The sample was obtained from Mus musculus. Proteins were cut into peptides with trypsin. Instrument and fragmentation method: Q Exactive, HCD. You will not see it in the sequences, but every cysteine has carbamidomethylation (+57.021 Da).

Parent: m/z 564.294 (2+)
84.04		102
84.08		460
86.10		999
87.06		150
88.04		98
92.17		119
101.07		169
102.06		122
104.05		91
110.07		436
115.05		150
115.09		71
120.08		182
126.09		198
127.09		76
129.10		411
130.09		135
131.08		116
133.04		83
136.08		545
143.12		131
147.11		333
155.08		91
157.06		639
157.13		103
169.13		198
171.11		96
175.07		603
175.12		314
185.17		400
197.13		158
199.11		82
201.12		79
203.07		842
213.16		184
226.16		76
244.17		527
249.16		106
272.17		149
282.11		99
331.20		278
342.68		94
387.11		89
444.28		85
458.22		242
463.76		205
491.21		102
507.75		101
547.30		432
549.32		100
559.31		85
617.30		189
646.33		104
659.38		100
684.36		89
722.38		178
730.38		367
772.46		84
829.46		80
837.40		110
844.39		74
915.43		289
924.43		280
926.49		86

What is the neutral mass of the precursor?
M = (m/z − 1.00728) × 2 = 1126.573 Da.

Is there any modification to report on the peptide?
Negative.

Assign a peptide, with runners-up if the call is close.
LVACHPGAFR, confident

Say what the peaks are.
y1 (175.12) | y5 (547.30) | y6 (684.36) | y6++ (342.68) | y7 (844.39) | y8 (915.43) | y8++ (458.22) | y9++ (507.75) | b2 (213.16) | a2 (185.17) | immonium L/I (86.10) | immonium H (110.07) | immonium F (120.08) | immonium C(cam) (133.04)
Apparently also in the isolation window: SDSDYDLSPK [z=2] - y1 (147.11) | b2 (203.07) | y2 (244.17) | y3 (331.20) | y4 (444.28) | y5 (559.31) | y6 (722.38) | y7 (837.40) | y8 (924.43)